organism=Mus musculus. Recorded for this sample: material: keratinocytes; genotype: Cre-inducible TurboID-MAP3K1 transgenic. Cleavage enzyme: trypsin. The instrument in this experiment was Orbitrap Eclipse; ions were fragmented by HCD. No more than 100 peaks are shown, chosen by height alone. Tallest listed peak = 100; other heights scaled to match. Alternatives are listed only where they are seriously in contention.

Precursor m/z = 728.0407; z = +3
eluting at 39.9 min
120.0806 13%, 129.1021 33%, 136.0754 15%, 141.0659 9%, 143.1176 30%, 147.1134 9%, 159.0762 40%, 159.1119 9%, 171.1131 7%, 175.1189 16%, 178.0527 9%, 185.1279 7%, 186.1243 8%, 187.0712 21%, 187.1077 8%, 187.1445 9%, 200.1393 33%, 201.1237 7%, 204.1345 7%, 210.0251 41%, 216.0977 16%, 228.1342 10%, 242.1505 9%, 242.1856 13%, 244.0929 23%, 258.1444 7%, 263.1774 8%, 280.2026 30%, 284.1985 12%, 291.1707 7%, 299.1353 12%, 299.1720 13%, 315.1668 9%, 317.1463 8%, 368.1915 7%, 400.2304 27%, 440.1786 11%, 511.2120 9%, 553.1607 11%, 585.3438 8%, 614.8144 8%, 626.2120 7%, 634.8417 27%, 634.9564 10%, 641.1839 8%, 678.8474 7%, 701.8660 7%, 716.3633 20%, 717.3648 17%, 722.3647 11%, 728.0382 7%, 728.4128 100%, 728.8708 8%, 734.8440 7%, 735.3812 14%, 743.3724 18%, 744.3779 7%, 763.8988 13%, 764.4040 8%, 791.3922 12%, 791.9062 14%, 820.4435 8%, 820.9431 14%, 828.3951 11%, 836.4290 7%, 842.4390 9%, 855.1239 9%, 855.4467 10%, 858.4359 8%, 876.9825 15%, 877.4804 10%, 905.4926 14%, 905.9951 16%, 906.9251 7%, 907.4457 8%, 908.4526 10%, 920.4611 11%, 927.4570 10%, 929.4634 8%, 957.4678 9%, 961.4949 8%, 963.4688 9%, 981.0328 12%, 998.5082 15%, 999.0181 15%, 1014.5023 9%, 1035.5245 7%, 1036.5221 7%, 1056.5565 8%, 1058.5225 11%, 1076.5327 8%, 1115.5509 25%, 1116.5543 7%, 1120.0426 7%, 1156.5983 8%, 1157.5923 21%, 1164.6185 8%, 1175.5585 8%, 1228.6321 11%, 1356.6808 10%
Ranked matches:
1. DAGEGLLAVQITD(+57.02)QEGKPQR | likely, 65%
2. DAGEGLLAVQITDQE(+57.02)GKPQR | unlikely, 5%
The site of the modification is ambiguous.
Precursor neutral mass: 2181.100 Da
Explained peaks under the best match: a2 at 159.0762, y3 at 400.2304, y9 at 1115.5509, b3 at 244.0929, b2 at 187.0712, y1 at 175.1189, y16^2 isotope at 905.9951, a3 at 216.0977, y18^2 isotope at 999.0181, y15^2 at 876.9825, y18^2 at 998.5082, y14^2 isotope at 820.9431, y16^2 at 905.4926, y13^2 at 763.8988, int AVQ at 299.1720, int GLL at 284.1985, y10 at 1228.6321, precursor-NH3^3 at 722.3647, y11 at 1356.6808, y15^2 isotope at 877.4804, y7 at 842.4390, int EGK at 315.1668, y8 at 1014.5023, y5 at 585.3438, y13^2 isotope at 764.4040, y17-NH3^2 at 961.4949, y14^2 at 820.4435, y10^2 at 614.8144, precursor^3 at 728.0382, y9 isotope at 1116.5543, y11^2 at 678.8474